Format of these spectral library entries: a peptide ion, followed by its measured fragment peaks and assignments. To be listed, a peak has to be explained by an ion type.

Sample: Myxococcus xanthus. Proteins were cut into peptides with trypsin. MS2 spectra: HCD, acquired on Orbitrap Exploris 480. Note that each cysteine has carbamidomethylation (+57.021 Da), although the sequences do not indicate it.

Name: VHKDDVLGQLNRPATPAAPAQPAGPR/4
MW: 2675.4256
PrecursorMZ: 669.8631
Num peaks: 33
270.143 3 int(PAT)
297.156 34 int(PAQ)
329.193 8 y3
388.706 10 y8-NH3++
397.219 72 y8++
400.231 9 y4
480.256 6 b4
497.283 100 y5
516.782 7 y11++
517.281 8 y11++ M+1
548.966 10 b15+++
595.278 5 b5
604.993 8 b17+++
608.318 7 y6-NH3
625.340 26 y6
688.377 5 b12++
694.352 8 b6
696.378 24 y7
772.423 7 b14++
776.400 4 y8-NH3
786.425 5 y16++
793.431 83 y8
807.436 9 b7
813.938 26 b15-H2O++
822.944 43 b15++
842.965 5 y17++
906.990 34 b17++
933.503 5 b18-H2O++
934.000 7 b18-NH3++
935.506 12 y10
942.508 62 b18++
992.522 5 b9
1026.557 6 b20++
Chance of being right: 99%

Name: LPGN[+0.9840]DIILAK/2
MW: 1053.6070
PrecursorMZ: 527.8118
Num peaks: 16
268.166 2 b3
270.109 4 int(PGN[+0.9840])
298.212 2 int(ILA)
331.234 8 y3
342.205 7 int(DII)
401.167 3 int(GN[+0.9840]DI)
444.318 3 y4
471.269 100 y9++
498.219 6 b5
557.403 4 y5
611.301 7 b6
672.434 5 y6
724.392 6 b7
787.459 8 y7
941.531 13 y9
942.533 15 y9 M+1
Chance of being right: 99%

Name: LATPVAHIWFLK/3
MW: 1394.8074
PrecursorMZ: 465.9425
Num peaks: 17
260.198 20 y2
370.885 11 y9+++
405.227 12 int(PVAH)
407.264 15 y3
422.247 16 y6++
457.771 10 y7++
507.298 11 y8++
555.826 100 y9++
593.345 24 y4
606.354 21 y10++
632.863 41 y11-H2O++
672.375 9 b7-H2O
706.423 21 y5
843.493 27 y6
914.523 40 y7
1013.612 15 y8
1110.632 18 y9
Chance of being right: 99%

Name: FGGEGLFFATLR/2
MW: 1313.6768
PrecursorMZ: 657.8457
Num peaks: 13
262.119 17 b3
288.201 9 y2
300.154 12 int(EGL)
301.116 15 int(GGEG)
389.252 9 y3
391.158 9 b4
460.288 15 y4
607.357 45 y5
754.424 100 y6
867.510 22 y7
924.531 74 y8
1110.601 26 y10
1167.619 45 y11
Chance of being right: 99%

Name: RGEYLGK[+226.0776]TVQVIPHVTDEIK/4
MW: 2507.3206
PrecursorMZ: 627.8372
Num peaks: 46
260.197 19 y2
310.158 100 b5++
327.203 12 int(VQV)
329.182 16 int(TVQ)
341.218 6 int(QVI)
343.172 16 b3
412.199 10 int(GK[+226.0776])
421.227 10 y7++
428.252 13 int(TVQV)
469.750 37 y8++
478.238 9 a4
506.235 51 b4
515.757 35 b7++
526.294 9 y9++
550.262 5 int(PHVTD)
557.279 30 b8-H2O++
566.284 13 b8++
591.326 14 a5
605.316 11 y5
606.811 6 b9-H2O++
611.667 5 y14+++
619.320 37 b5
623.336 13 prec-H2O++++
623.585 22 prec-NH3++++
623.835 17 prec-NH3++++ M+1
630.677 5 y15+++
630.851 11 y11-H2O++
631.345 26 y11-NH3++
639.856 14 y11++
670.843 7 b10-H2O++
676.341 34 b6
679.303 10 int(PHVTDE)
689.388 11 y12++
704.380 12 y6
720.377 5 b11-H2O++
739.916 11 y13++
740.413 11 y13++ M+1
841.448 11 y7
938.494 95 y8
945.511 5 y15++
946.019 6 y15++ M+1
1030.507 12 b7
1051.581 15 y9
1113.546 5 b8-H2O
1131.558 6 b8
1150.646 11 y10
Chance of being right: 90%